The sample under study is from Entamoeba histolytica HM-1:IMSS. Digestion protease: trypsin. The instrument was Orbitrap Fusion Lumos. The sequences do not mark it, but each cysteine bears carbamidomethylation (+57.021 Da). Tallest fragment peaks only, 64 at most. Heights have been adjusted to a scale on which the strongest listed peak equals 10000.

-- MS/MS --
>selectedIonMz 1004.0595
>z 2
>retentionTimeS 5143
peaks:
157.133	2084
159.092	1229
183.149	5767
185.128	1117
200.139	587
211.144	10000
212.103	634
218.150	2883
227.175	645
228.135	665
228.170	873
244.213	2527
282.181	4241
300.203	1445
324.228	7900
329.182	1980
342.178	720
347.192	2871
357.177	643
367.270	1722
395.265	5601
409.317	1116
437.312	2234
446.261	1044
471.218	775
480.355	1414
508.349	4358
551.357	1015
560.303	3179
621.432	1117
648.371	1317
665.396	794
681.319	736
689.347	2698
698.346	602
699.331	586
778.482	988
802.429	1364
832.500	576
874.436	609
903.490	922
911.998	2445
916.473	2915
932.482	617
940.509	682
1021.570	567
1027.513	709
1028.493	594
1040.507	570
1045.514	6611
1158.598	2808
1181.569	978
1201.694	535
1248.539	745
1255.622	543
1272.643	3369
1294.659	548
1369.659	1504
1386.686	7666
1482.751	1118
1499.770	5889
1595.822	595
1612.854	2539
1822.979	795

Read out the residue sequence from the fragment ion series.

Precursor m/z 1004.0595 at 2+ works out to 2006.104 Da neutral mass.

y ions: C-terminus first, starting mass water plus a proton (19.018):
y2 218.150: +199.132 = a gap that fits A + K (order open)
y3 347.192: +129.042 = E
y4 446.261: +99.069 = V
y5 560.303: +114.042 = N
y6 689.347: +129.044 = E
y7 802.429: +113.082 = L/I
y8 916.473: +114.044 = N
y9 1045.514: +129.041 = E
y10 1158.598: +113.084 = L/I
y11 1272.643: +114.045 = N
y12 1386.686: +114.043 = N
y13 1499.770: +113.084 = L/I
y14 1612.854: +113.084 = L/I
y16 1822.979: +210.125 = a gap that fits L/I + P (order open)
MH+ - last y ion: 184.13 = a gap that fits A + L/I (order open)

Beginning at a proton (1.007), read the b ions from the N-terminus:
b2 185.128: +184.121 = a gap that fits A + L/I (order open)
b3 282.181: +97.053 = P
b4 395.265: +113.084 = L/I
b5 508.349: +113.084 = L/I
b6 621.432: +113.083 = L/I

What the steps support is [184.121]PLLLNNLENLENVE[199.132]; they leave the rest open. Read L as L or I.

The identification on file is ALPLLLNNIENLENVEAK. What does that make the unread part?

AL accounts for the 184.121 gap (calc. 184.121).
AK accounts for the 199.132 gap (calc. 199.132).
Whole peptide: calculated 2006.105 Da, measured 2006.104.

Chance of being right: 99%
Peak assignments:
  211.144 int. LP
  324.228 int. LPL
  1386.686 y12
  1045.514 y9
  1499.770 y13
  183.149 int. LP-28
  395.265 b4
  508.349 b5
  282.181 b3
  1272.643 y11
  560.303 y5
  916.473 y8
  218.150 y2
  347.192 y3
  1158.598 y10
  689.347 y6
  1612.854 y14
  911.998 y16(2+)
  437.312 int. LPLL
  157.133 a2
  329.182 y3-18
  367.270 a4
  1369.659 y12-17
  480.355 a5
  802.429 y7
  1482.751 y13-17
  185.128 b2
  621.432 b6
  446.261 y4
  551.357 int. PLLLN
  903.490 y16-17(2+)
  1822.979 y16
  665.396 int. PLLLNN
  471.218 int. NNIE
  342.178 int. LNN
  1027.513 y9-18
  228.135 int. LN
  227.175 int. LL
  357.177 int. NIE
  1595.822 y14-17
  1028.493 y9-17
  200.139 y2-18
  832.500 b8-17
  1255.622 y11-17